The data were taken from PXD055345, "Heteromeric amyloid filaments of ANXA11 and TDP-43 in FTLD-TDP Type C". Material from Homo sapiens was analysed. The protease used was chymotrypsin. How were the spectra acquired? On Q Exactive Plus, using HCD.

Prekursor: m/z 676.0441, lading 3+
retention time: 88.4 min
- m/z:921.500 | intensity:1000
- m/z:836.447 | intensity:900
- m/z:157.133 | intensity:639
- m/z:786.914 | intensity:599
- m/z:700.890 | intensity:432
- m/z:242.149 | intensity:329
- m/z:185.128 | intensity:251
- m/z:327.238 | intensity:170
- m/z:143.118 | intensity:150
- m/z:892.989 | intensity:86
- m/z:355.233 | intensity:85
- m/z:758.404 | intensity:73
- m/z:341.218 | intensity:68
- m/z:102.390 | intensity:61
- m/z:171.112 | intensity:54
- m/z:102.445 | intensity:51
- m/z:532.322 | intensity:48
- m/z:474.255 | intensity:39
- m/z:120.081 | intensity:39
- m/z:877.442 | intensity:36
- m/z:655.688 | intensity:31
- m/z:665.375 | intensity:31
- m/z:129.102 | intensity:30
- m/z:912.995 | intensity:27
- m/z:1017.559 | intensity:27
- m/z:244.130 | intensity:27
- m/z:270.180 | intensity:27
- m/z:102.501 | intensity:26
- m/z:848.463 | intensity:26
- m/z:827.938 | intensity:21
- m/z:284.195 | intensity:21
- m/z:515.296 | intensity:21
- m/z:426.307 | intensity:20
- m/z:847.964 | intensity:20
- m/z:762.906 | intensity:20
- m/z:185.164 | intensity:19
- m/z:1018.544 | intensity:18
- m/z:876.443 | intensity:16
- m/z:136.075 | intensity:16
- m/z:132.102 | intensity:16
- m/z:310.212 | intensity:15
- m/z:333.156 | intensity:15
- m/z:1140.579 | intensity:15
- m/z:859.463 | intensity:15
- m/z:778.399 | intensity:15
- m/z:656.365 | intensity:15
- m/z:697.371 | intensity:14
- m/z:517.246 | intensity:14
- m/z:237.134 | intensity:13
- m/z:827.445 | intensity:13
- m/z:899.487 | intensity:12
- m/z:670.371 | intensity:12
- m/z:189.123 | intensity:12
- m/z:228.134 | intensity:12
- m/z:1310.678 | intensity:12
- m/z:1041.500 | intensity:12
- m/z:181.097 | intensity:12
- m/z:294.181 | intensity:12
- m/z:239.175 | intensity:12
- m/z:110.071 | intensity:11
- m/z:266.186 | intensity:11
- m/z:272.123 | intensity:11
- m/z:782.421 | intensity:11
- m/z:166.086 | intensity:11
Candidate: AIGIVGDAGVRGTAQQPRLF
Confidence in the match: very strong
Molecular formula: C89H148N28O26
Theoretical neutral mass: 2025.1120 Da
Precursor error: -0.7 ppm
Intensity explained: 87%
Backbone bonds with an ion: 9 of 19
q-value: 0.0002
Protein: V-type proton ATPase 16 kDa proteolipid subunit c (ATP6V0C, P27449)
Residues: 109-128
Neutral mass: 2025.110 Da
Fragment ions:
120.08 imm. F
143.12 int(IG-CO)
157.13 a2
166.09 y1
171.11 int(IG)
185.13 b2
228.13 int(AGV)
242.15 b3
270.18 int(GIV)
272.12 int(VGD)
284.20 int(IGI)
327.24 a4
355.23 b4
515.30 y4-NH3
532.32 y4
656.37 y12-H2O^2
665.38 y12^2
670.37 p-NH3^3
700.89 y13^2
758.40 y14^2
778.40 y15-NH3^2
786.91 y15^2
827.45 y16-H2O^2
827.94 y16-NH3^2
836.45 y16^2
892.99 y17^2
913.00 y18-NH3^2
921.50 y18^2